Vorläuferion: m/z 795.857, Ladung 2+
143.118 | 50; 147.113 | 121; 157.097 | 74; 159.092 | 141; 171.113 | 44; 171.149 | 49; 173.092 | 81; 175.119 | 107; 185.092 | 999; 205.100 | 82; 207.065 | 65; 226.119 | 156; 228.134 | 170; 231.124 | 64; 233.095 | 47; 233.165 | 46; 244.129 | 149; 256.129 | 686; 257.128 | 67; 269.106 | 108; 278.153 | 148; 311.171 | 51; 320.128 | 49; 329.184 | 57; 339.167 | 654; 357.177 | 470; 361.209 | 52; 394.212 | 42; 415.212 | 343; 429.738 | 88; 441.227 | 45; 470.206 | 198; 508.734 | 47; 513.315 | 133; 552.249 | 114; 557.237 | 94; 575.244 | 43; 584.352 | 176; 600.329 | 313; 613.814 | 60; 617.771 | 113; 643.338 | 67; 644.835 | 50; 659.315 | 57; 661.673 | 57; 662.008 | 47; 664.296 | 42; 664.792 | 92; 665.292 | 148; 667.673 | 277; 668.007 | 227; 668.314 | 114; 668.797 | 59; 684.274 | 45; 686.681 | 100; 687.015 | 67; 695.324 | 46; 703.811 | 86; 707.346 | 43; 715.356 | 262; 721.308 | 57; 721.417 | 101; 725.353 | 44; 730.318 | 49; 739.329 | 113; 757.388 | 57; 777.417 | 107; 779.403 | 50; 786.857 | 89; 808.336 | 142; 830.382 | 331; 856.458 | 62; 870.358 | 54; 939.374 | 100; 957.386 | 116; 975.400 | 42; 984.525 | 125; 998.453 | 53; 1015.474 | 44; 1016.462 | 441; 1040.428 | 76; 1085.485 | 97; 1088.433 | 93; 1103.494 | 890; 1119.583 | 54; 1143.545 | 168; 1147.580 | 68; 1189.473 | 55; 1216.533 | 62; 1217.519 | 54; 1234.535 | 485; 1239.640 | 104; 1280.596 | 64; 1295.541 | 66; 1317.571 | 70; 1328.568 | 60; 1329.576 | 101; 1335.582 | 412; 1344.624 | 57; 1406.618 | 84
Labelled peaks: [(147.113, "y1 +K"), (278.153, "y2 +M"), (415.212, "y3 +H"), (600.329, "y5 +GK"), (715.356, "y6 +D"), (830.382, "y7 +D"), (1016.462, "y8 +W"), (508.734, "y8^2"), (1103.494, "y9 +S"), (552.249, "y9^2"), (1234.535, "y10 +M"), (617.771, "y10^2"), (1335.582, "y11 +T"), (1406.618, "y12 +A"), (703.811, "y12^2"), (739.329, "y13^2 +A"), (185.092, "b2 +(+42.01)-AA"), (256.129, "b3 +A"), (357.177, "b4 +T"), (575.244, "b6 +MS"), (998.453, "y8-18"), (1085.485, "y9-18"), (1216.533, "y10-18"), (1217.519, "y10-17"), (1317.571, "y11-18"), (339.167, "b4-18"), (470.206, "b5-18"), (557.237, "b6-18"), (1295.541, "b12-18"), (157.097, "a2"), (228.134, "a3"), (329.184, "a4"), (786.857, "precursor-18^2"), (173.092, "int(AT)"), (205.100, "int(TM-28)"), (226.119, "int(AAT-18)"), (233.095, "int(TM)"), (244.129, "int(AAT)"), (269.106, "int(HM)"), (320.128, "int(TMS)"), (159.092, "imm(W)")]
Proposed sequence: (+42.01)-AAATMSWDDGKHMK
Confidence: near certain
Next best: none close
Molecular formula: C67H103N19O22S2 | Theoretical neutral mass: 1589.6966 Da | Share of listed intensity explained: 66% | Bonds covered: 12 of 13 | Measured neutral mass: 1589.699 Da | Stretches of unproven order: G10-K11
Further peaks fit a co-eluting peptide: RELQETVQYPVEHPEKFEK (3+, m/z 796.07): b6 757.388, y6 777.417, b7 856.458, b9 1147.580, y10 1239.640

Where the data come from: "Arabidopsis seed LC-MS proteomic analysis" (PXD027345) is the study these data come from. The sample is from Arabidopsis thaliana. Sample details: strain: Columbia-0; material: germinating seeds; genotype: wild type; extract: total protein, chloroform/methanol precipitation, tryptic digest. The peptides result from digestion with trypsin. The instrument in this experiment was Q Exactive HF; ions were fragmented by HCD.